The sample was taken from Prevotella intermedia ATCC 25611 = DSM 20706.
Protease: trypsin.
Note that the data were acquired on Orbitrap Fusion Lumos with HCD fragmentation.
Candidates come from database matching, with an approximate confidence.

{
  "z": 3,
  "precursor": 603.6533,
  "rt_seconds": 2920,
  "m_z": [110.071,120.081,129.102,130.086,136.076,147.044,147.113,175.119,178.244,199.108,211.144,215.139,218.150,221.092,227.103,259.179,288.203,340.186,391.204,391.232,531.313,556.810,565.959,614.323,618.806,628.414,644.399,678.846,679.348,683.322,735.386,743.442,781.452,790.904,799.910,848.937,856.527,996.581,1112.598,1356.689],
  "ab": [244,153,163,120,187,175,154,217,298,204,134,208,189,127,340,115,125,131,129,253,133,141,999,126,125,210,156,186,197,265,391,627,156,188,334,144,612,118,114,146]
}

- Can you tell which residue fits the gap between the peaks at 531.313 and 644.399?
  The distance between the peaks is 113.086, which fits the residue mass of leucine or isoleucine (L/I), 113.084.

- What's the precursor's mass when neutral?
  1807.938 Da, where the mass equals 3 times (m/z − 1.00728).

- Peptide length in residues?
  The peptide is 16 residues long.

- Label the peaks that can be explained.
  147.11 = y1, 218.15 = y2, 531.31 = y5, 644.40 = y6, 781.45 = y7, 391.23 = y7++, 556.81 = y10++, 614.32 = y11++, 1356.69 = y12, 678.85 = y12++, 735.39 = y13++, 799.91 = y14++, 565.96 = y15+++, 211.14 = b2, 340.19 = b3, 129.10 = y1-H2O, 130.09 = y1-NH3, 790.90 = y14-H2O++, 110.07 = immonium H, 679.35 = y12++ M+1

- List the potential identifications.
  #1 LPEIEDLSMHLAEIAK: 0.99